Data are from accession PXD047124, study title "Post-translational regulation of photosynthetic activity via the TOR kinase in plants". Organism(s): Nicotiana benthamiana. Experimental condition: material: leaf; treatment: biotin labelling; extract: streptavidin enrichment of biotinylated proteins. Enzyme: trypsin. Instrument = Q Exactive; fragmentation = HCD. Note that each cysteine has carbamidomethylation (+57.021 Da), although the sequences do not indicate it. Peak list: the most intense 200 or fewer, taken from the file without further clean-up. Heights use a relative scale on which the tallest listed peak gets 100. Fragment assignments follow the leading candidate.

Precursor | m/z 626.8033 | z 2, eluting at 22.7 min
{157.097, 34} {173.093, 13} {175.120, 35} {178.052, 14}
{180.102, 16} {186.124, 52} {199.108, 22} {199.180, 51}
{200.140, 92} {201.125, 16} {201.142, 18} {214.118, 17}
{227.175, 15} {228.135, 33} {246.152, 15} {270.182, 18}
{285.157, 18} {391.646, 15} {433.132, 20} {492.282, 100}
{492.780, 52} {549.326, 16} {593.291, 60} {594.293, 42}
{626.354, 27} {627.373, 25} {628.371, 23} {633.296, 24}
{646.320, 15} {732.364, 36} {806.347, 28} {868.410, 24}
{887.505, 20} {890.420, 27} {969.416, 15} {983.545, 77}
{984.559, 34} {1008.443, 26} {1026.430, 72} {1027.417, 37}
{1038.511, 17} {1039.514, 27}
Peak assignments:
ion	m/z
y1	175.120
y6	646.320
y7	806.347
y8	969.416
y9	1026.430
b2	227.175
y9-18	1008.443
a2	199.180
Peptide candidates:
1. LIGYCAVDGER | 0.99
Modifications: only the fixed ones
Molecular formula: C53H85N15O18S
Theoretical neutral mass: 1251.5918 Da
Precursor error: +0.2 ppm
Bonds covered: 5 of 10
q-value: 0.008
Measured neutral mass: 1251.592 Da